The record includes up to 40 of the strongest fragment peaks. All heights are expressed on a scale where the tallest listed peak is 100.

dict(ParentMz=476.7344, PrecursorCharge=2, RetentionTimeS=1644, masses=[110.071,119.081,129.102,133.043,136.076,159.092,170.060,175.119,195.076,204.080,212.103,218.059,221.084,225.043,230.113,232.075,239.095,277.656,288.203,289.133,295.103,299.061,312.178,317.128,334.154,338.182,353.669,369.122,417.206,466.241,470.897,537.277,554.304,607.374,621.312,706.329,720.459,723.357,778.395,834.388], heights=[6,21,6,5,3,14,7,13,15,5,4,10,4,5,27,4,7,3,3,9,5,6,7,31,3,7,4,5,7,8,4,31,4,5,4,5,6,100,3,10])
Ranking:
#1 TQWAQYR (0.99)
Modifications: none; Molecular formula: C43H61N13O12; Precursor mass error: -2.1 ppm; Matched intensity: 53%; Cleavages seen: 5 of 6; Source protein: Rab GTPase-binding effector protein 1 (RABEP1, Q15276); Protein's organism: Homo sapiens; Measured neutral mass: 951.454 Da; Order taken from the database: T1-Q2
Fragment ions:
mz,ion
723.357,y_5+
537.277,y_4+
230.113,b_2+
159.092,imm. W
175.119,y_1+
834.388,y_6-NH3+
466.241,y_3+
338.182,y_2+
706.329,y_5-NH3+
353.669,y_5-NH3++
212.103,b_2-H2O+
136.076,imm. Y

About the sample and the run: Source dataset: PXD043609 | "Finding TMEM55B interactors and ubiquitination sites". The sample under study is from Homo sapiens. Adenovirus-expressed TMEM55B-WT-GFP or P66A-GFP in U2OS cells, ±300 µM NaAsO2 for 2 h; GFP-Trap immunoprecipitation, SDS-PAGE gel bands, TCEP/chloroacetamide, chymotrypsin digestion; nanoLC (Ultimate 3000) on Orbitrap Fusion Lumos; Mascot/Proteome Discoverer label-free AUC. Recorded for this sample: strain: U2OS; material: cells; genotype: overexpression of TMEM55B-GFP; extract: GFP immunoprecipitation, gel bands. Tandem mass spectra were obtained on Orbitrap Fusion Lumos by means of HCD fragmentation.